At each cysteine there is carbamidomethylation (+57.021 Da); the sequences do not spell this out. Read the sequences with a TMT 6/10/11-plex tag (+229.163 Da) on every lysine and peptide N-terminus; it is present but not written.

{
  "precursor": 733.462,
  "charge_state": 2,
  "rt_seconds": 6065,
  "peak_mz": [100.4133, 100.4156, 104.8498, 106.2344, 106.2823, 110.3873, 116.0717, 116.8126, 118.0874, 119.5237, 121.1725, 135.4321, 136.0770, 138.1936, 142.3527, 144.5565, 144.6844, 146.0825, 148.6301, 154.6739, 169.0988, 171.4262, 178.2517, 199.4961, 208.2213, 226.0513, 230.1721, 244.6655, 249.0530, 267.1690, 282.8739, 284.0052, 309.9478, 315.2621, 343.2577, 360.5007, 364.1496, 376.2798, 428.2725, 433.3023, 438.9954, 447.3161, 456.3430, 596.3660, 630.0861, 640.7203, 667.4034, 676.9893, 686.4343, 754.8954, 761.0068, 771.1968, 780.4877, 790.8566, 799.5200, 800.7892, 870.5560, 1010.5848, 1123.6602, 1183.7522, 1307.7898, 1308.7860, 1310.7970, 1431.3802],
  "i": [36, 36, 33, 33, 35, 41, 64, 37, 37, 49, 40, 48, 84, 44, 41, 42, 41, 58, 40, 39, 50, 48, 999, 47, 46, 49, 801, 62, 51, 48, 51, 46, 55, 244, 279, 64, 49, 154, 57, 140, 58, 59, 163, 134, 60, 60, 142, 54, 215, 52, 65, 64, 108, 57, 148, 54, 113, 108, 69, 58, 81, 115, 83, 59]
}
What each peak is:
- 376.2798: y1
- 433.3023: y2
- 596.3660: y3
- 667.4034: y4
- 780.4877: y5
- 1010.5848: y7
- 1123.6602: y8
- 343.2577: b1
- 456.3430: b2
- 686.4343: b4
- 799.5200: b5
- 870.5560: b6
- 315.2621: a1
- 136.0770: immonium Y
- 230.1721: cleaved tag
Matches: {"ILTEIAYGK": "confident"}
Calculated monoisotopic mass: 1464.8958 Da
Intensity explained: 45%
Bond coverage: 7 of 8
Protein match: ATP-dependent DNA helicase RecG (Dhaf_3834, B8FS62)
Protein positions: 483-491
Taxon: Desulfitobacterium hafniense
Order taken from the database: T3-E4

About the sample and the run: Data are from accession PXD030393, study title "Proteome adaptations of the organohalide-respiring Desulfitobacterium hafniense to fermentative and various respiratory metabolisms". The sample under study is from Desulfitobacterium hafniense DCB-2. The sample: strain: DCB-2; material: cells; extract: OFF-Gel peptide fraction; fraction: 06. Enzyme used for proteolysis: trypsin. Acquired on Orbitrap Fusion Lumos with HCD.